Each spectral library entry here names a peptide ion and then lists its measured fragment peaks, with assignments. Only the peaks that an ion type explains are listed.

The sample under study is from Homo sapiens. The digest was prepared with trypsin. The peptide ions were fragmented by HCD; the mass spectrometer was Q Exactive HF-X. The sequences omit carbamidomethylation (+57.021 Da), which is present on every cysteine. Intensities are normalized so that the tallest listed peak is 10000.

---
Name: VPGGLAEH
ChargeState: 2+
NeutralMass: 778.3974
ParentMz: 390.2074
mz: [102.055, 110.072, 127.087, 155.082, 156.077, 169.134, 197.129, 267.109, 285.119, 325.185, 331.668, 340.672, 356.154, 525.268, 526.265, 583.284, 680.336]
intensity: [375, 1823, 416, 806, 4626, 1089, 457, 606, 561, 617, 706, 10000, 630, 706, 1078, 4041, 1265]
label: ["immonium E", "immonium H", "internal-PG-CO", "internal-PG", "y1", "a2", "b2", "y2-H2O", "y2", "internal-PGGL", "y7-H2O^2", "y7^2", "y3", "internal-PGGLAE", "y5", "y6", "y7"]
Estimated confidence: 0.99

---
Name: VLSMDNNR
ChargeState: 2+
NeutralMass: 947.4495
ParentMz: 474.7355
mz: [175.120, 185.166, 213.162, 403.207, 518.239, 649.277, 736.309, 849.390]
intensity: [4700, 7103, 2215, 1992, 1720, 1559, 10000, 1721]
label: ["y1", "a2", "b2", "y3", "y4", "y5", "y6", "y7"]
Estimated confidence: 0.99

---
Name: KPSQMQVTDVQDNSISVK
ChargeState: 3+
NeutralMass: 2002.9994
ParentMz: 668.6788
mz: [101.072, 104.054, 129.103, 130.087, 147.114, 187.109, 217.084, 228.135, 246.182, 316.154, 333.215, 343.164, 350.678, 400.214, 436.731, 441.248, 446.300, 450.737, 508.250, 572.292, 647.379, 700.350, 762.405, 799.423, 873.445, 890.464, 1015.498, 1104.555]
intensity: [2366, 1080, 5069, 1182, 2606, 1566, 2034, 996, 937, 1092, 3999, 10000, 1680, 1001, 1710, 1386, 1115, 1121, 1839, 2006, 1910, 4243, 6537, 3268, 2948, 5522, 5093, 1818]
label: ["immonium Q", "immonium M", "y1-H2O", "y1-NH3", "y1", "internal-SV", "internal-TD", "internal-QV", "y2", "internal-VTD", "y3", "internal-DVQ", "b6^2", "b7^2", "y8-H2O^2", "b4", "y4", "b8^2", "b9^2", "b5", "y6", "b6", "y7", "b7", "y8-NH3", "y8", "b9", "y10"]
Estimated confidence: 0.99

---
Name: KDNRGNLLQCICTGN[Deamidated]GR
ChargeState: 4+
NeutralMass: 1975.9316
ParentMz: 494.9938
mz: [133.043, 175.119, 232.141, 404.191, 456.255, 505.235, 520.286, 600.305, 600.802, 665.271]
intensity: [9134, 3602, 10000, 5090, 5229, 6531, 8862, 3819, 3961, 7267]
label: ["immonium C(cam)", "y1", "y2", "y4", "b8^2", "y5", "b9^2", "b10^2", "b10^2 M+1", "y6"]
Estimated confidence: 0.98

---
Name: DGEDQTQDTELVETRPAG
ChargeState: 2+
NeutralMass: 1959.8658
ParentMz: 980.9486
mz: [102.056, 173.058, 230.116, 244.095, 244.131, 274.100, 284.090, 302.101, 345.144, 399.119, 400.234, 417.131, 501.281, 527.179, 628.227, 630.324, 729.392, 774.283, 842.486, 971.508, 1072.556, 1187.593, 1298.630, 1315.646, 1416.687]
intensity: [720, 1038, 726, 1876, 2996, 875, 1379, 2632, 1151, 1075, 2166, 2165, 5510, 755, 1305, 10000, 4986, 824, 3950, 1759, 2347, 4854, 986, 2500, 2860]
label: ["immonium E", "b2", "internal-QT", "internal-DQ", "y3", "a3", "b3-H2O", "b3", "internal-DQT", "b4-H2O", "y4", "b4", "y5", "b5-H2O", "b6-H2O", "y6", "y7", "b7", "y8", "y9", "y10", "y11", "y12-NH3", "y12", "y13"]
Estimated confidence: 0.99

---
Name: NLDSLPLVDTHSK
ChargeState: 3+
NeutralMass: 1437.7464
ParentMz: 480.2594
mz: [110.072, 129.104, 130.087, 147.114, 173.129, 177.104, 183.114, 183.151, 200.141, 201.125, 203.068, 211.146, 228.135, 234.146, 326.139, 448.751, 472.253, 587.281, 686.357, 799.433, 896.487]
intensity: [1665, 1291, 1304, 1657, 1176, 1881, 2331, 2333, 10000, 1315, 1144, 2214, 1886, 1429, 1020, 6434, 2395, 3719, 5374, 1767, 6020]
label: ["immonium H", "y1-H2O", "y1-NH3", "y1", "internal-SL-CO", "y3-H2O^2", "internal-SL-H2O", "internal-LP-CO", "a2", "internal-SL", "internal-DS", "internal-LP", "b2", "y2", "b3-NH3", "y8^2", "y4", "y5", "y6", "y7", "y8"]
Estimated confidence: 0.99